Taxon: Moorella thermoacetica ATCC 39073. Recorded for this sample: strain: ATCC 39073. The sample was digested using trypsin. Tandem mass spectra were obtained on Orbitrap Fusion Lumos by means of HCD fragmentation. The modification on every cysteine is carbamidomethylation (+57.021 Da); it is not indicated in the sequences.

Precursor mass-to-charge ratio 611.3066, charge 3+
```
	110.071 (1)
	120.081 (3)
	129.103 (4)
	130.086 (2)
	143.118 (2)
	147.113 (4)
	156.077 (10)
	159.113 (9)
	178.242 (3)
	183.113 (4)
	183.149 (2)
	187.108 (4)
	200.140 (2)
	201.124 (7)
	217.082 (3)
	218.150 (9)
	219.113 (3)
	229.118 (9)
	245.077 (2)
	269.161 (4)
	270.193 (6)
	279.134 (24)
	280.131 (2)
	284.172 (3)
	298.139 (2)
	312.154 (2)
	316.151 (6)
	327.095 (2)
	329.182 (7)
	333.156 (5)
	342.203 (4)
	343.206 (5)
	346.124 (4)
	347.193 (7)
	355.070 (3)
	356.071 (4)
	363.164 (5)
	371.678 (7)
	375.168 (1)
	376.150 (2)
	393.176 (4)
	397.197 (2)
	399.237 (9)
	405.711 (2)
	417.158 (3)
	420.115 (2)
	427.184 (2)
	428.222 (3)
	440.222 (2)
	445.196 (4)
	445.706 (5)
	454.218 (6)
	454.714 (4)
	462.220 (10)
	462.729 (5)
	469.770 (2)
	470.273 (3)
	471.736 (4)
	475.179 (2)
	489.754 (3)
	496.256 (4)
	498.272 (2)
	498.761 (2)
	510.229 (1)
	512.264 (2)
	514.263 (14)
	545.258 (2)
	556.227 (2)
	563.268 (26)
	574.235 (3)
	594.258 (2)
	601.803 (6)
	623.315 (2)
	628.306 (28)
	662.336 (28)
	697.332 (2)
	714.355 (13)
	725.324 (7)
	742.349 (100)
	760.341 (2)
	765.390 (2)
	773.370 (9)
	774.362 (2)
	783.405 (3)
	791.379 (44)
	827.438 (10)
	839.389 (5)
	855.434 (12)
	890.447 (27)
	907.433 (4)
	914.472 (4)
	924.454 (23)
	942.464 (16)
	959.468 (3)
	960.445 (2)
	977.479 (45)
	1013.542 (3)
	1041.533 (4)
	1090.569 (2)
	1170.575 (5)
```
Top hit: RLEDNNLSVEVTDEAK
P(correct): 0.99
Chemical formula: C75H126N22O31 | Theoretical neutral mass: 1830.8959 Da | Precursor mass error: +1.1 ppm | Bonds covered: 14 of 15
Fragment annotation: b6 at 742.35 | y9 at 977.48 | y7 at 791.38 | b5 at 628.31 | y6 at 662.34 | y8 at 890.45 | y5 at 563.27 | b8-H2O at 924.45 | b8 at 942.46 | b4 at 514.26 | a6 at 714.36 | b7 at 855.43 | a7 at 827.44 | y4 at 462.22 | y2 at 218.15 | internal-VE at 229.12 | y7-H2O at 773.37 | internal-SV-CO at 159.11 | b3 at 399.24 | b6^2+ at 371.68 | y3 at 347.19 | y3-H2O at 329.18 | b6-NH3 at 725.32 | y2-NH3 at 201.12 | b2 at 270.19 | internal-SVE at 316.15 | b10 at 1170.58 | b6-NH3^2+ at 363.16 | b8-H2O^2+ at 462.73 | b9 at 1041.53 | internal-TDE at 346.12 | internal-SV at 187.11 | b8^2+ at 471.74 | y4-NH3 at 445.20 | a8 at 914.47 | y1 at 147.11 | y1-H2O at 129.10 | b4-H2O at 496.26 | a9 at 1013.54 | internal-TD at 217.08 | y9-H2O at 959.47 | b7^2+ at 428.22 | y5-H2O at 545.26 | y2-H2O at 200.14 | internal-ED at 245.08 | y10 at 1090.57 | y1-NH3 at 130.09 | internal-SVE-H2O at 298.14 | y9-NH3 at 960.45 | b9-H2O^2+ at 512.26